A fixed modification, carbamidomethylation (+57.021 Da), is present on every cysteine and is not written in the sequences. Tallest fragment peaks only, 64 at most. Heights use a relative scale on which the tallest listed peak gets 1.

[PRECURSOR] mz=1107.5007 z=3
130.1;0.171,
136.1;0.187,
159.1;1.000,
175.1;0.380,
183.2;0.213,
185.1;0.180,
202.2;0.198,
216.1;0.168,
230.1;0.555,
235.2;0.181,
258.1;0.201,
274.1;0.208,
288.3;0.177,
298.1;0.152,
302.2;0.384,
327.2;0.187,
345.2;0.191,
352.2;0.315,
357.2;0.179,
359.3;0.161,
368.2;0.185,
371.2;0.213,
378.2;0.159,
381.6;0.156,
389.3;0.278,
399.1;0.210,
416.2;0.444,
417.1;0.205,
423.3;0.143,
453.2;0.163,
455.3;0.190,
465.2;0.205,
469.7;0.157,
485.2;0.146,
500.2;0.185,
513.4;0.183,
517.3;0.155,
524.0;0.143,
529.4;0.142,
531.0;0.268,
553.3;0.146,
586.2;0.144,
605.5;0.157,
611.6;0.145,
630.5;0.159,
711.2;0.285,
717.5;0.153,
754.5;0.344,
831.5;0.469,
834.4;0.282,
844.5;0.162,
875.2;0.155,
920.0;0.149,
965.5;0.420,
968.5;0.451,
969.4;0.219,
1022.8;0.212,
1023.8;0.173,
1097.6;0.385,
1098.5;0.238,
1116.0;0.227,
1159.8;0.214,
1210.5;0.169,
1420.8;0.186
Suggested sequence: NDWDSQEQSWDYVCSPLLEHNSTQLLR
Probability: 0.99
Could also be: -
Molecular formula: C143H210N40O50S; Monoisotopic mass: 3319.4840 Da; Matched intensity: 52%; Bonds covered: 18 of 26; Observed mass: 3319.480 Da; Order not fixed by the main ion series: N1-D2, S5-Q8, W10-D11, Y12-V13, P16-L17, Q24-L25
What each peak is: 136.1 is imm. Y | 159.1 is imm. W | 175.1 is y1+ | 202.2 is a2+ | 230.1 is b2+ | 288.3 is y2+ | 359.3 is y6++ | 399.1 is b3-NH3+ | 416.2 is b3+ | 529.4 is y4+ | 531.0 is b4+ | 630.5 is y5+ | 717.5 is y6+ | 754.5 is y13++ | 831.5 is y7+ | 834.4 is y14++ | 875.2 is b7+ or y15-H2O++ | 965.5 is y16++ | 968.5 is y8+ | 969.4 is y8+ 13C | 1097.6 is y9+ | 1098.5 is y9+ 13C | 1116.0 is y18++ | 1159.8 is y19++ | 1210.5 is y10+ | 1420.8 is y12+

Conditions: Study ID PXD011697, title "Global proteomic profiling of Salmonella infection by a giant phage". Conditions of this sample: organism: Salmonella enterica serovar Typhimurium; material: cells; medium: M9CA medium with glucose. Cleavage enzyme: trypsin. For these measurements the instrument was Orbitrap Fusion Lumos. Fragment masses are of low resolution, good to about 0.5 m/z.